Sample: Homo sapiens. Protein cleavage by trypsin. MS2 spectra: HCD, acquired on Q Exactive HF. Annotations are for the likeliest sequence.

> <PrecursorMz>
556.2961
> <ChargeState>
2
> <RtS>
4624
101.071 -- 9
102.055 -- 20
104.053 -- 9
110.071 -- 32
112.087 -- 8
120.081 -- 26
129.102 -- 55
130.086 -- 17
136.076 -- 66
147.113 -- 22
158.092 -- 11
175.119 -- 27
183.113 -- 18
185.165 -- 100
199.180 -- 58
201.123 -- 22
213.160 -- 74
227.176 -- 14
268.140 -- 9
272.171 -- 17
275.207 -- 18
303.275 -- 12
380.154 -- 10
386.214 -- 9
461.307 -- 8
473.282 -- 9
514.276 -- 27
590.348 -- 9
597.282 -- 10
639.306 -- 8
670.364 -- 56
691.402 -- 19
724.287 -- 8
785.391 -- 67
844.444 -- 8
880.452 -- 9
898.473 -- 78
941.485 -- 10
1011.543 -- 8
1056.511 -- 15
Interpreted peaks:
* 175.119 = y1 +R
* 473.282 = y4 +QLG
* 844.444 = y7 +ELE
* 268.140 = b2 +(-17.03)-QR
* 639.306 = b5 +ELE
* 880.452 = b7 +QL
* 158.092 = y1-NH3
* 380.154 = b3-NH3
* 101.071 = Imm-Q
* 102.055 = Imm-E
* 112.087 = Imm-R-NH3
Shortlist:
1) (-17.03)-QRELEQLGR (confidence 90%)
Chemical formula: C46H78N16O16
Matched intensity: 13%
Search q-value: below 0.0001
Protein's organism: Homo sapiens
Neutral mass: 1110.578 Da
Stretches of unproven order: Q1-R2, E3-E5, Q6-L7
Likely also present: VLLDGVQNPR/2 at m/z 555.82, with b2 213.160, y2 272.171, y3 386.214, y6 670.364, y7 785.391, y8 898.473